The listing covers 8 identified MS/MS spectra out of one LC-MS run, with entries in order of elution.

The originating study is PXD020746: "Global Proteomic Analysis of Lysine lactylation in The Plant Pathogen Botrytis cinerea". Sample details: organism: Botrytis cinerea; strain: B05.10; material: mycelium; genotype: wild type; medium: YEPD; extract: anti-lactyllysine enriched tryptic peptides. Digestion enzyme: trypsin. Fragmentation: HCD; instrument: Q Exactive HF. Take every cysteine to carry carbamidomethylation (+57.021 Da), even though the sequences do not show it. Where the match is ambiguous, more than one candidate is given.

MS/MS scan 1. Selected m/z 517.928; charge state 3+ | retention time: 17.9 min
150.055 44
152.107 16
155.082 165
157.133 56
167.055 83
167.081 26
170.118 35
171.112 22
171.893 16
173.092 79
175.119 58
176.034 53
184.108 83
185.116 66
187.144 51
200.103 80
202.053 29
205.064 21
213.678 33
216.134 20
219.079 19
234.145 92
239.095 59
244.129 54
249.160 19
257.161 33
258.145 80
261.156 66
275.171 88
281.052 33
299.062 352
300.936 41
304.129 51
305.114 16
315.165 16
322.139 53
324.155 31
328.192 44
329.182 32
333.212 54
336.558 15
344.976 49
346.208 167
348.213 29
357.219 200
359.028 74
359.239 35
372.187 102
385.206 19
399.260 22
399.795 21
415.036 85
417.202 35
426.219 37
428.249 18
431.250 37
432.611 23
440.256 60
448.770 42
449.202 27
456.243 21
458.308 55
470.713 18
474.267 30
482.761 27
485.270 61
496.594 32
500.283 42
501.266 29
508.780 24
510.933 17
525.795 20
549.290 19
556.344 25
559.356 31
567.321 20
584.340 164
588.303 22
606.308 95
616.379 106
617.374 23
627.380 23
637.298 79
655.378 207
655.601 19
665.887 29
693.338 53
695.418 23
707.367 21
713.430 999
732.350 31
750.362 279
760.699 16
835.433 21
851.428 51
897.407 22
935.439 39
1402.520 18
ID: KADIGVAM(+15.99)GSGTDVSK
Certainty: confident, 99%
Assigned peaks: 216.134 y2-H2O, 234.145 y2, 315.165 b3, 328.192 b7^2, 333.212 y3, 385.206 internal DIGV, 417.202 y9-CH4SO^2, 428.249 b4, 449.202 y9^2, 485.270 b5, 496.594 parent-CH4SO^3, 549.290 y5, 556.344 a6, 584.340 b6, 588.303 y6-H2O, 606.308 y6, 627.380 a7, 655.378 b7, 693.338 y7, 732.350 y8-H2O, 750.362 y8

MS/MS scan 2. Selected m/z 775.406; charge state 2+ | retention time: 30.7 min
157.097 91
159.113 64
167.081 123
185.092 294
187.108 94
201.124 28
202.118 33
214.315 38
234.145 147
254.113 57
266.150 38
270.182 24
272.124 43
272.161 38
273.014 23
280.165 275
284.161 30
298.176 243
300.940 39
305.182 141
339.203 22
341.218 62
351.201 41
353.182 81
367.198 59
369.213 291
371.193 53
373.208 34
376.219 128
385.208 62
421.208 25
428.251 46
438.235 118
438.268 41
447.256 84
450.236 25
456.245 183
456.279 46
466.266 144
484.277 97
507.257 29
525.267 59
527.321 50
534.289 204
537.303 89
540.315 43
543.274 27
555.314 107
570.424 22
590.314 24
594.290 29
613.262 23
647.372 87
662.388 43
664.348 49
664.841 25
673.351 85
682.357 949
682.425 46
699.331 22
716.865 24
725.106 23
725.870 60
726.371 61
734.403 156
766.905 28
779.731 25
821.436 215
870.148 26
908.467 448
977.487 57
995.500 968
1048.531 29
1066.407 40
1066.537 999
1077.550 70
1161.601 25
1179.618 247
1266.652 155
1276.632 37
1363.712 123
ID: VSPSLASSSSISAAASK
Certainty: confident, 99%
Assigned peaks: 157.097 internal SP-CO, 159.113 a2, 167.081 internal SP-H2O, 185.092 internal SP, 187.108 b2, 201.124 internal SL, 234.145 y2, 254.113 internal SPS-H2O, 266.150 b3-H2O, 272.124 internal SPS, 272.161 internal SLA, 280.165 internal PSL-H2O, 284.161 b3, 298.176 internal PSL, 305.182 y3, 353.182 b4-H2O, 369.213 internal PSLA, 371.193 b4, 376.219 y4, 385.208 internal SPSL, 447.256 y5, 456.245 internal PSLAS, 456.279 a5, 466.266 b5-H2O, 484.277 b5, 527.321 a6, 534.289 y6, 537.303 b6-H2O, 543.274 internal PSLASS, 555.314 b6, 590.314 y13^2, 647.372 y7, 673.351 y15-H2O^2, 682.357 y15^2, 716.865 y16-H2O^2, 725.870 y16^2, 726.371 y16^2 13C, 734.403 y8, 821.436 y9, 908.467 y10, 977.487 y11-H2O, 995.500 y11, 1048.531 y12-H2O, 1066.537 y12, 1161.601 y13-H2O, 1179.618 y13, 1266.652 y14, 1363.712 y15

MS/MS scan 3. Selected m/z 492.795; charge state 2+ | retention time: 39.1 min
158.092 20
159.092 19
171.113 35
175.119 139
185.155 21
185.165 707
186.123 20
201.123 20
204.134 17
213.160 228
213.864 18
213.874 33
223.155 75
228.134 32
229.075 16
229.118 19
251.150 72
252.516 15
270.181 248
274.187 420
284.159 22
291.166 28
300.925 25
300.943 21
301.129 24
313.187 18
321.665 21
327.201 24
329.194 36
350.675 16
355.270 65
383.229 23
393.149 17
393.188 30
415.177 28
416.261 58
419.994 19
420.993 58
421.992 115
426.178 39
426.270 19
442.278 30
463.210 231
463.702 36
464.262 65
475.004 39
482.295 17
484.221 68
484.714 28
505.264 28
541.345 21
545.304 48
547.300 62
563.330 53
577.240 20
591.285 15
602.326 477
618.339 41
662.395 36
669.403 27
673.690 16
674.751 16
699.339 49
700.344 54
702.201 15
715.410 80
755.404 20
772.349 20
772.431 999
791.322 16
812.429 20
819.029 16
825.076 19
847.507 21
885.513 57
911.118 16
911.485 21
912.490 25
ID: VIGIGGVDVR
Certainty: confident, 99%
Assigned peaks: 158.092 y1-NH3, 171.113 internal IG, 175.119 y1, 185.165 a2, 213.160 b2, 228.134 internal GIG, 270.181 b3, 274.187 y2, 327.201 internal IGGV, 545.304 y5, 602.326 y6, 715.410 y7, 755.404 y8-NH3, 772.431 y8, 885.513 y9

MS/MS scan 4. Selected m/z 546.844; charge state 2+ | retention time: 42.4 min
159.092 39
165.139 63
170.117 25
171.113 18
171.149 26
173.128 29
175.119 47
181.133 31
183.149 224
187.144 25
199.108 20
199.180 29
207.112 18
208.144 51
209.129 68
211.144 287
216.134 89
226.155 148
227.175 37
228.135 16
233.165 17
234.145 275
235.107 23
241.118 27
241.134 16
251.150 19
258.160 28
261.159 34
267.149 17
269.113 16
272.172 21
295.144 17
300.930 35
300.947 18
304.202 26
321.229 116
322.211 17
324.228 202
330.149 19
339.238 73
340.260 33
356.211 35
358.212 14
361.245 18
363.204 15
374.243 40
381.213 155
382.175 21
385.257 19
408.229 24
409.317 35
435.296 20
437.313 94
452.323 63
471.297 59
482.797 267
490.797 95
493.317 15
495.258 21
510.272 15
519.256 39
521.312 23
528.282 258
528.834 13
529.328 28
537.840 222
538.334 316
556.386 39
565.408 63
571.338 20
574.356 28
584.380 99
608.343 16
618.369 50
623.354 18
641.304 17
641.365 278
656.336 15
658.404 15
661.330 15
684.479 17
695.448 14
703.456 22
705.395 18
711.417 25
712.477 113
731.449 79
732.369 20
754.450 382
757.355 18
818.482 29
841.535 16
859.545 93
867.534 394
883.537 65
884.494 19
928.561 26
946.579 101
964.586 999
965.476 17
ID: KPLIIFFSK
Certainty: confident, 99%
Assigned peaks: 183.149 internal PL-CO, 199.180 internal LI-CO, 207.112 internal FS-CO, 208.144 b2-H2O, 209.129 b2-NH3, 211.144 internal PL, 216.134 y2-H2O, 226.155 b2, 227.175 internal LI, 233.165 internal IF-CO, 234.145 y2, 235.107 internal FS, 261.159 internal IF, 267.149 internal FF-CO, 295.144 internal FF, 321.229 b3-H2O, 322.211 b3-NH3, 324.228 internal PLI, 339.238 b3, 340.260 internal LII, 363.204 y3-H2O, 374.243 internal IIF, 381.213 y3, 382.175 internal FFS, 408.229 internal IFF, 435.296 b4-NH3, 437.313 internal PLII, 452.323 b4, 482.797 y8^2, 495.258 internal IFFS, 510.272 y4-H2O, 521.312 internal IIFF, 528.282 y4, 537.840 parent-H2O^2, 538.334 parent-NH3^2, 565.408 b5, 584.380 internal PLIIF, 623.354 y5-H2O, 641.365 y5, 684.479 a6, 695.448 b6-NH3, 712.477 b6, 731.449 internal PLIIFF, 754.450 y6, 841.535 b7-H2O, 859.545 b7, 867.534 y7, 928.561 b8-H2O, 946.579 b8, 964.586 y8

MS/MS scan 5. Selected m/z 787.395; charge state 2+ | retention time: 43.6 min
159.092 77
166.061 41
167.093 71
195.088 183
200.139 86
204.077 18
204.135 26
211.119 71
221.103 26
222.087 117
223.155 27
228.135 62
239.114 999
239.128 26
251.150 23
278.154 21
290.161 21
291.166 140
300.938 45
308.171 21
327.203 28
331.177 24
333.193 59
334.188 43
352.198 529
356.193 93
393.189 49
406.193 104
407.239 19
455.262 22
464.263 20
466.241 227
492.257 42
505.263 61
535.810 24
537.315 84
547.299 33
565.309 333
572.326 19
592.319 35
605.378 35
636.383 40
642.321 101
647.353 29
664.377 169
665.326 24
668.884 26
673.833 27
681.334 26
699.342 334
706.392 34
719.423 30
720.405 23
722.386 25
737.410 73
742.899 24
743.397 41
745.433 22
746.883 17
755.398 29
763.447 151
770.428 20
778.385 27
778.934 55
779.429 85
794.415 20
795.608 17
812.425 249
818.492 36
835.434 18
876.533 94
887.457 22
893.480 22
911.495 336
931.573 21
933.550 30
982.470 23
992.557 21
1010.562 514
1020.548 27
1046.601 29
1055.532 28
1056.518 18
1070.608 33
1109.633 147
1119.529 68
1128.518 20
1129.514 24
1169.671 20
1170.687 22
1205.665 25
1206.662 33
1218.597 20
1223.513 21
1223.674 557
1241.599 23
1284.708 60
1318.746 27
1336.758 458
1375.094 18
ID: NLQVHM(+15.99)EPYLWK
Certainty: probable, 90%
Assigned peaks: 159.092 imm. W, 200.139 a2, 228.135 b2, 333.193 y2, 356.193 b3, 455.262 b4, 592.319 b5, 665.326 y10-NH3^2, 673.833 y10^2, 706.392 y5, 755.398 parent-CH4SO^2, 778.385 parent-H2O^2, 835.434 y6, 982.470 y7, 1055.532 y8-CH4SO, 1119.529 y8, 1128.518 b9, 1129.514 b9 13C, 1218.597 y9, 1241.599 b10
Probable second peptide in the scan: THINVVVIGHVDSGK (2+, m/z 787.94): 204.135 y2, 239.114 b2, 291.166 y3, 352.198 b3, 406.193 y4, 466.241 b4, 505.263 y5, 565.309 b5, 642.321 y6, 664.377 b6, 699.342 y7, 763.447 b7, 812.425 y8, 876.533 b8, 911.495 y9, 933.550 b9, 1010.562 y10, 1070.608 b10, 1109.633 y11, 1223.674 y12, 1284.708 b12, 1336.758 y13

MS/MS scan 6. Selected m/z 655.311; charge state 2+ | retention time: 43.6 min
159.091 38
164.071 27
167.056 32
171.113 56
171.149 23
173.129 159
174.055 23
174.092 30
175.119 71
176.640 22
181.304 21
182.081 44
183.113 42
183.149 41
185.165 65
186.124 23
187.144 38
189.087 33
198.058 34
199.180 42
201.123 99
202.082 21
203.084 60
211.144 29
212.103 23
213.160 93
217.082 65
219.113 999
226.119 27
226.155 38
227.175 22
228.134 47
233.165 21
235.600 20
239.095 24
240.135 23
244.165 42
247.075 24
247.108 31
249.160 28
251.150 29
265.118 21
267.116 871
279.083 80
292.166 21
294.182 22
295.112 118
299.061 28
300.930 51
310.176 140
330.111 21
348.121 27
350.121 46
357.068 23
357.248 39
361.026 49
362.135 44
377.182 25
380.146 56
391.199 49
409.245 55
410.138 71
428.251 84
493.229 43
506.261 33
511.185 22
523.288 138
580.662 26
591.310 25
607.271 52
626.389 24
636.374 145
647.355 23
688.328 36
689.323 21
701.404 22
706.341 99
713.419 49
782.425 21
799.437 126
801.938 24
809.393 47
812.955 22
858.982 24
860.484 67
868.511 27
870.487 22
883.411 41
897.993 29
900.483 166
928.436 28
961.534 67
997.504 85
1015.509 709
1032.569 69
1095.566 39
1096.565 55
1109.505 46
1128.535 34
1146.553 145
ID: YMDTYLNVYK
Certainty: confident, 99%
Assigned peaks: 267.116 a2, 292.166 y2-H2O, 295.112 b2, 310.176 y2, 330.111 internal MDT-H2O, 348.121 internal MDT, 362.135 internal DTY-H2O, 377.182 internal NVY, 380.146 internal DTY, 391.199 internal YLN, 409.245 y3, 410.138 b3, 493.229 internal DTYL, 506.261 y4-NH3, 511.185 b4, 523.288 y4, 636.374 y5, 799.437 y6, 900.483 y7, 997.504 y8-H2O, 1015.509 y8, 1128.535 y9-H2O, 1146.553 y9

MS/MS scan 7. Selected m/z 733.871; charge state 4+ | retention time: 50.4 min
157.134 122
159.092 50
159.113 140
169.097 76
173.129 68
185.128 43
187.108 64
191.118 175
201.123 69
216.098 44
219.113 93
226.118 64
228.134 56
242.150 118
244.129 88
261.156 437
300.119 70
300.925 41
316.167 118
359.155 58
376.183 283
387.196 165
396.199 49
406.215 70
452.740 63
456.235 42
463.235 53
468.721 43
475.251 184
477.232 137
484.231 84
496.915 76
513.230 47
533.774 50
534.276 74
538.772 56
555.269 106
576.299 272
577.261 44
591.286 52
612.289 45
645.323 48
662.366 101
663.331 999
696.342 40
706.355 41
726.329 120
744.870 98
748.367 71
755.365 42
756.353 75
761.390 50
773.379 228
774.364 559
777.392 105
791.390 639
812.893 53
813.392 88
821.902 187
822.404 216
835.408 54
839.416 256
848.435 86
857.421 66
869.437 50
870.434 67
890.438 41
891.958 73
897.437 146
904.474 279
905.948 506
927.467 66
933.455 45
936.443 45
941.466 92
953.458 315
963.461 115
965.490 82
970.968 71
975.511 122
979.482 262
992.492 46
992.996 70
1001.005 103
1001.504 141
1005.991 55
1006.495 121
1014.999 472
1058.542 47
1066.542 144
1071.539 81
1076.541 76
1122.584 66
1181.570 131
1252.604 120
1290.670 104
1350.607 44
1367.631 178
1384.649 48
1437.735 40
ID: AFGAHAGNLNLDADKFPAFAIQSTVDNK
Certainty: confident, 99%
Assigned peaks: 157.134 internal AI-CO, 169.097 internal PA, 173.129 internal TV-CO, 185.128 internal AI, 191.118 a2, 201.123 internal TV, 216.098 internal QS, 219.113 b2, 228.134 internal NL, 242.150 internal IQ, 244.129 y2-NH3, 261.156 y2, 316.167 internal FPA, 359.155 y3-NH3, 376.183 y3, 387.196 y7-H2O^2, 396.199 y7^2, 452.740 y8^2, 456.235 a5, 463.235 internal FPAF, 468.721 b10-NH3^2, 475.251 y4, 477.232 b10^2, 484.231 b5, 533.774 b11^2, 555.269 b6, 576.299 y5, 591.286 b12^2, 612.289 b7, 645.323 y6-H2O, 663.331 y6, 726.329 b8, 748.367 b15^2, 773.379 y7-H2O, 774.364 y7-NH3, 791.390 y7, 812.893 b16-H2O^2, 813.392 b16-NH3^2, 821.902 b16^2, 822.404 b16^2 13C, 839.416 b9, 870.434 b17^2, 897.437 b18-NH3^2, 904.474 y8, 905.948 b18^2, 953.458 b10, 970.968 b19-NH3^2, 975.511 y9, 979.482 b19^2, 1005.991 b20-H2O^2, 1006.495 b20-NH3^2, 1014.999 b20^2, 1066.542 b11, 1071.539 b21^2, 1122.584 y10, 1181.570 b12, 1252.604 b13, 1290.670 y12, 1350.607 b14-NH3, 1367.631 b14, 1437.735 y13

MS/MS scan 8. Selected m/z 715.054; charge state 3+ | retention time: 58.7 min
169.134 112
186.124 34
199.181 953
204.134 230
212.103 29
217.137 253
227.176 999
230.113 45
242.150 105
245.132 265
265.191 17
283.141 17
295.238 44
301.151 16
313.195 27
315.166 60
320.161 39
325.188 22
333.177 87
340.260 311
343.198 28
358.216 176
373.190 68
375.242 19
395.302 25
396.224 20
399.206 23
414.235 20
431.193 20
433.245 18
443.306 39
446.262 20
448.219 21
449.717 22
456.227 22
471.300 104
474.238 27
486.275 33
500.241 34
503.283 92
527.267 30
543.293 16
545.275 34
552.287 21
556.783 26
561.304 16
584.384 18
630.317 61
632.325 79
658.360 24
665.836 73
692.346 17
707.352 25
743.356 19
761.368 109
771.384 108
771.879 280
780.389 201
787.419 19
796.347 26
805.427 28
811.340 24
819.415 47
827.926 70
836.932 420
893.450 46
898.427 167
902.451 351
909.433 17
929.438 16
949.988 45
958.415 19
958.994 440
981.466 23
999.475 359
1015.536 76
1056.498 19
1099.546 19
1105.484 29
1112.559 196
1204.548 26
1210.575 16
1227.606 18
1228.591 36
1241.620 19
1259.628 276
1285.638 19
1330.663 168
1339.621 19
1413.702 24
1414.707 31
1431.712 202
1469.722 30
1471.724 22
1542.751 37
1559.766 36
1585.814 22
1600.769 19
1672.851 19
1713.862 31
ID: ILLMLQTAFITHEEGLEGK
Certainty: confident, 99%
Assigned peaks: 186.124 y2-H2O, 199.181 a2, 204.134 y2, 212.103 internal QT-H2O, 217.137 internal LM-CO, 227.176 b2, 230.113 internal QT, 242.150 internal LQ, 245.132 internal LM, 283.141 internal QTA-H2O, 301.151 internal QTA, 315.166 y3-H2O, 320.161 internal TAF, 325.188 internal LQT-H2O, 333.177 y3, 340.260 b3, 343.198 internal LQT, 358.216 internal LLM, 373.190 internal MLQ, 414.235 internal LQTA, 433.245 internal TAFI, 443.306 a4, 446.262 y4, 448.219 internal QTAF, 449.717 y8^2, 471.300 b4, 474.238 internal MLQT, 486.275 internal LMLQ, 500.241 y9^2, 503.283 y5, 556.783 y10^2, 584.384 b5, 630.317 y11^2, 632.325 y6, 665.836 y12^2, 707.352 y13-H2O^2, 743.356 y7-H2O, 761.368 y7, 771.384 y14-H2O^2, 771.879 y14-NH3^2, 780.389 y14^2, 827.926 y15-H2O^2, 836.932 y15^2, 893.450 y16-H2O^2, 898.427 y8, 902.451 y16^2, 949.988 y17-H2O^2, 958.994 y17^2, 981.466 y9-H2O, 999.475 y9, 1015.536 y18^2, 1112.559 y10, 1241.620 y11-H2O, 1259.628 y11, 1330.663 y12, 1413.702 y13-H2O, 1414.707 y13-H2O 13C, 1431.712 y13, 1542.751 y14-NH3, 1559.766 y14, 1672.851 y15